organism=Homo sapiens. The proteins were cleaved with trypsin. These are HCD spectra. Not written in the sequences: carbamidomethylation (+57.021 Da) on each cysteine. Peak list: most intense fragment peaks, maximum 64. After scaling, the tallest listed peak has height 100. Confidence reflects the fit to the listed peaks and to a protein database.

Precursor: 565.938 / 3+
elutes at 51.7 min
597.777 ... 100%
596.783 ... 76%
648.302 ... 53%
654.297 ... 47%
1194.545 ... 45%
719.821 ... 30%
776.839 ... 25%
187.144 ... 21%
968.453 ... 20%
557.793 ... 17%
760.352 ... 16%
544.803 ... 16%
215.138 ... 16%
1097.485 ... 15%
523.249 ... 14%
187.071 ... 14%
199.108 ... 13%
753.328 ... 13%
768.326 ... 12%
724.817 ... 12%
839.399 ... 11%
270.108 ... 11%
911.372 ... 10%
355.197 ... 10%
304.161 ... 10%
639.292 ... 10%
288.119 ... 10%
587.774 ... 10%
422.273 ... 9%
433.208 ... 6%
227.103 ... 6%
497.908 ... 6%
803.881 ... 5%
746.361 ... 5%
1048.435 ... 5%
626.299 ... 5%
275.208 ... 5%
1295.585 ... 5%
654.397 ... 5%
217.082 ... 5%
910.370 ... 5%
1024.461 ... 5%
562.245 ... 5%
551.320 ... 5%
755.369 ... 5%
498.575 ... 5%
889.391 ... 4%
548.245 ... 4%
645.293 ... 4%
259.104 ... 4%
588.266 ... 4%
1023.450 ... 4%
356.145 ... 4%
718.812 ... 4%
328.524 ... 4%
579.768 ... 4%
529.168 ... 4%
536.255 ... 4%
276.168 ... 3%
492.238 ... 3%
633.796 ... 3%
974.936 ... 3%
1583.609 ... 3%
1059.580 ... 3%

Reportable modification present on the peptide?
Yes, the following: deamidation on Q11.

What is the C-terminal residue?
Lysine (K)

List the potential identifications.
ADTLTPEECQQ(deam)FKK
Confidence in the match: 95%
Other contenders: nothing close

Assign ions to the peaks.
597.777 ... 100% y9++
596.783 ... 76% ?
648.302 ... 53% y10++
654.297 ... 47% ?
1194.545 ... 45% y9
719.821 ... 30% ?
776.839 ... 25% ?
187.144 ... 21% int(TL-CO)
968.453 ... 20% y7
557.793 ... 17% ?
760.352 ... 16% ?
544.803 ... 16% ?
215.138 ... 16% int(TL)
1097.485 ... 15% y8
523.249 ... 14% ?
187.071 ... 14% b2
199.108 ... 13% int(TP)
753.328 ... 13% ?
768.326 ... 12% ?
724.817 ... 12% ?
839.399 ... 11% y6
270.108 ... 11% b3-H2O
911.372 ... 10% ?
355.197 ... 10% ?
304.161 ... 10% ?
639.292 ... 10% y10-H2O++
288.119 ... 10% b3
587.774 ... 10% ?
422.273 ... 9% y3
433.208 ... 6% ?
227.103 ... 6% int(PE)
497.908 ... 6% ?
803.881 ... 5% y13-H2O++
746.361 ... 5% y12-H2O++
1048.435 ... 5% ?
626.299 ... 5% ?
275.208 ... 5% y2
1295.585 ... 5% y10
654.397 ... 5% ?
217.082 ... 5% int(DT)
910.370 ... 5% ?
1024.461 ... 5% ?
562.245 ... 5% ?
551.320 ... 5% y4
755.369 ... 5% y12++
498.575 ... 5% ?
889.391 ... 4% ?
548.245 ... 4% ?
645.293 ... 4% ?
259.104 ... 4% ?
588.266 ... 4% ?
1023.450 ... 4% ?
356.145 ... 4% int(PEE)
718.812 ... 4% ?
328.524 ... 4% ?
579.768 ... 4% ?
529.168 ... 4% ?
536.255 ... 4% ?
276.168 ... 3% y4++
492.238 ... 3% ?
633.796 ... 3% ?
974.936 ... 3% ?
1583.609 ... 3% ?
1059.580 ... 3% ?

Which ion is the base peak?
What appears at m/z 597.777 is y9++, namely the last 9 residues (PEECQQFKK), charge 2+.